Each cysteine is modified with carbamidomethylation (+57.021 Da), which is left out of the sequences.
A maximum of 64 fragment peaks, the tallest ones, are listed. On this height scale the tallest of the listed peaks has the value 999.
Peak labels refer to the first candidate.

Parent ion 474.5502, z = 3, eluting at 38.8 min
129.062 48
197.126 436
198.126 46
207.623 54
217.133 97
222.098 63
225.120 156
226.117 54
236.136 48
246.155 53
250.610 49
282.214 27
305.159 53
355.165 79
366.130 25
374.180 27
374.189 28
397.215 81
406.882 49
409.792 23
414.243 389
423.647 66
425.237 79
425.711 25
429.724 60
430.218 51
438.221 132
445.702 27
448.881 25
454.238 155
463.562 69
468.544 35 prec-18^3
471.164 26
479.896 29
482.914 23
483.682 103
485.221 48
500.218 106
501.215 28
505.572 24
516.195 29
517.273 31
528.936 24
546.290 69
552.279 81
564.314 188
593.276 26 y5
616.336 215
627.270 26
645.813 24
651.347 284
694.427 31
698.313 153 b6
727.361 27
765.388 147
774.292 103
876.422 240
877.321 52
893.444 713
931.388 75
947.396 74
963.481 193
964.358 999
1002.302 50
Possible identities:
* VNHEFAMTESEK, 60%
Precursor neutral mass: 1420.629 Da

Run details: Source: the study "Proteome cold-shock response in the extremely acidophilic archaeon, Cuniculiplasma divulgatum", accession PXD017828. Source organism: Cuniculiplasma divulgatum. Recorded for this sample: strain: S5 (JCM 30642T); material: cells; medium: modified DSMZ medium 88. Digestion enzyme: trypsin.